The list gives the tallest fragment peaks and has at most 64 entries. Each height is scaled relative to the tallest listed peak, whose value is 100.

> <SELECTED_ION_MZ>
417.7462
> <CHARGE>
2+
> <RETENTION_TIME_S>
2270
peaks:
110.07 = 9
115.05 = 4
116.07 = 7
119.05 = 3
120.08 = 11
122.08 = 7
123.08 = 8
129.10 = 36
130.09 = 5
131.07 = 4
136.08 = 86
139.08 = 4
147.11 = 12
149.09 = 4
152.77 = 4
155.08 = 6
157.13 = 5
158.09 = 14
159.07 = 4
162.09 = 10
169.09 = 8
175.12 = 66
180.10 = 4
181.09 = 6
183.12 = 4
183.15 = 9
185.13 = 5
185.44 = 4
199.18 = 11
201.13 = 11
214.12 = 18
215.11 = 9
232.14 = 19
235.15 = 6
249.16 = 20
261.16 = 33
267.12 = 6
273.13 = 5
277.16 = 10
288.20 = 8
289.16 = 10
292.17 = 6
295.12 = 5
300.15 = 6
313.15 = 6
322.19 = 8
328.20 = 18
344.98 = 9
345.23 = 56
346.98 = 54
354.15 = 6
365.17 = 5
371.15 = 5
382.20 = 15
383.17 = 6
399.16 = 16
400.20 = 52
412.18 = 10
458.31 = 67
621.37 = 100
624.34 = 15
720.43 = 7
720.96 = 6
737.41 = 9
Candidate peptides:
- GGVYILGR, 50%
- GGVYLLGR, 50%
The sequence fits with Ile and with Leu.
Neutral mass: 833.478 Da
Peak labels (top candidate): b2+ at 115.05, Imm-Y at 136.08, y1-NH3+ at 158.09, y1+ at 175.12, b3+ at 214.12, y2-NH3+ at 215.11, y2+ at 232.14, y3-NH3+ at 328.20, y3+ at 345.23, y4+ at 458.31, y5+ at 621.37, y6+ at 720.43

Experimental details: Metaproteomic profiling of the symbiont-bearing trophosome of a methane-seep tubeworm, integrated with symbiont genome and holobiont transcriptome data, to study host-symbiont interdependence. Trophosome tissue from three individuals served as replicates; there are no experimental treatment groups. Recorded for this sample: organism: Paraescarpia echinospica with endosymbiont; material: trophosome; setting: deep-sea cold seep. Protein digestion was performed with trypsin. Recorded on LTQ Orbitrap.